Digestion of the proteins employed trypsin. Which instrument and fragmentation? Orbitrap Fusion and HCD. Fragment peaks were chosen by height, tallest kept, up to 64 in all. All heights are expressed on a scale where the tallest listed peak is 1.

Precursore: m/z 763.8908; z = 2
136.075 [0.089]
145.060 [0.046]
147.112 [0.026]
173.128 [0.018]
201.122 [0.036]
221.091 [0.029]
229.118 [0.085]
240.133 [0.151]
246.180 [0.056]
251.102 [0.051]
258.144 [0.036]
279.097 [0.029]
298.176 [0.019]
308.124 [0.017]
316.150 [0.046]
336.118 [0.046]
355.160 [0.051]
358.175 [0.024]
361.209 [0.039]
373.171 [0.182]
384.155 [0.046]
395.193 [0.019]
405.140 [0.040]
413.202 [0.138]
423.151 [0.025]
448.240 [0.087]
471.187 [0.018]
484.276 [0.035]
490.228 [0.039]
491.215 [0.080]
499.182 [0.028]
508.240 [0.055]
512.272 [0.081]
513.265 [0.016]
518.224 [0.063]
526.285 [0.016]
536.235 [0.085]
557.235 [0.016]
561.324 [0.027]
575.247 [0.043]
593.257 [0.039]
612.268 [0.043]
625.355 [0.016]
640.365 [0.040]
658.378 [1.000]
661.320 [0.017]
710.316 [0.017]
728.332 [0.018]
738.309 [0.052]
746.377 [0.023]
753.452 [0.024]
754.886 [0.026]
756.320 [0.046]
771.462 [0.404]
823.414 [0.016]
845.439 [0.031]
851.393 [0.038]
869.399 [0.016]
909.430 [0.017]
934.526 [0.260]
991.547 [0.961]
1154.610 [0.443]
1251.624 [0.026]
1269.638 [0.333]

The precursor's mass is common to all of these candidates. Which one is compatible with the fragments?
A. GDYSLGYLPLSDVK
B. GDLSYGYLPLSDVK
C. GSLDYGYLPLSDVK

GSLDYGYLPLSDVK (C).

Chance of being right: 99%
Peak identities:
imm(Y): 136.075
b2: 145.060
y1: 147.112
internal SL-CO: 173.128
internal SL: 201.122
internal YG: 221.091
internal LD: 229.118
b3-H2O: 240.133
y2: 246.180
internal DY-CO: 251.102
b3: 258.144
internal DY: 279.097
internal PLS: 298.176
internal SLD: 316.150
internal DYG: 336.118
b4-H2O: 355.160
y3: 361.209
b4: 373.171
internal YGY: 384.155
internal PLSD: 413.202
y4: 448.240
internal DYGY: 499.182
a5: 508.240
internal PLSDV: 512.272
b5-H2O: 518.224
b5: 536.235
y5: 561.324
b6-H2O: 575.247
b6: 593.257
y6-H2O: 640.365
y6: 658.378
b7-H2O: 738.309
y7-H2O: 753.452
prec-H2O++: 754.886
b7: 756.320
y7: 771.462
b8-H2O: 851.393
b8: 869.399
y8: 934.526
y9: 991.547
y10: 1154.610
y11-H2O: 1251.624
y11: 1269.638